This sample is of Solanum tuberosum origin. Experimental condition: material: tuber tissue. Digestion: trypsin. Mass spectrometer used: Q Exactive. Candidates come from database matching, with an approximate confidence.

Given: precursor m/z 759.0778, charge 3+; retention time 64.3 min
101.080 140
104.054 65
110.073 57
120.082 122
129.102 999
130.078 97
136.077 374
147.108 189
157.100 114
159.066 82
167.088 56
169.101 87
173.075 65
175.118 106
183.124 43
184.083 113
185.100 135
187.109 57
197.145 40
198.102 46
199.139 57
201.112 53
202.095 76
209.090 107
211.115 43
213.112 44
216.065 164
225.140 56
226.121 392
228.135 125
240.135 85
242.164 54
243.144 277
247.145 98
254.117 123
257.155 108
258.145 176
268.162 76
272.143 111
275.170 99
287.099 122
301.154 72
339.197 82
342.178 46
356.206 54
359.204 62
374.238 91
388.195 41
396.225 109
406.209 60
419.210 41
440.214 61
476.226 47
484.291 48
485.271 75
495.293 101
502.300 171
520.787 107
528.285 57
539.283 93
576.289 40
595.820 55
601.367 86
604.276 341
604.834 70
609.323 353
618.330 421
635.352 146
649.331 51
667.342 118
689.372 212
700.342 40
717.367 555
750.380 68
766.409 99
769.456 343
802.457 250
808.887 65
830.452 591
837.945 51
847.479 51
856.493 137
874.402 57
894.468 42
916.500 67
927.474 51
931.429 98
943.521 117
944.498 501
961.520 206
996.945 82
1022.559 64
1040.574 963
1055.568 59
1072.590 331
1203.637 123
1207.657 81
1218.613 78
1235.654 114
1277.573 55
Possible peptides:
1. RDFGQLINKYPSSPAVQVQK (secure)
PTMs: none; Elemental formula: C102H163N29O30; Theoretical neutral mass: 2274.2121 Da; Error: -0.2 ppm; Matched intensity: 65%; Backbone bonds with an ion: 14 of 19; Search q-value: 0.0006
Peak labels: 120.082 (imm F) | 129.102 (y1-18) | 136.077 (imm Y) | 228.135 (internal-IN) | 243.144 (internal-NK) | 258.145 (y2-17) | 275.170 (y2) | 374.238 (y3) | 396.225 (internal-PAVQ) | 406.209 (internal-NKY) | 440.214 (internal-PSSPA) | 476.226 (b4) | 484.291 (y4-18) | 485.271 (y4-17) | 495.293 (internal-PAVQV) | 502.300 (y4) | 520.787 (y10^2+) | 528.285 (b9-17^2+) | 539.283 (internal-PSSPAV) | 576.289 (a5) | 601.367 (y5) | 604.276 (b5) | 609.323 (b10-18^2+) | 618.330 (b10^2+) | 689.372 (a6) | 700.342 (b6-17) | 717.367 (b6) | 769.456 (y7) | 802.457 (a7) | 830.452 (b7) | 856.493 (y8) | 916.500 (a8) | 927.474 (b8-17) | 943.521 (y9) | 944.498 (b8) | 1022.559 (y10-18) | 1040.574 (y10) | 1055.568 (b9-17) | 1072.590 (b9) | 1203.637 (y11) | 1207.657 (a10) | 1218.613 (b10-17) | 1235.654 (b10)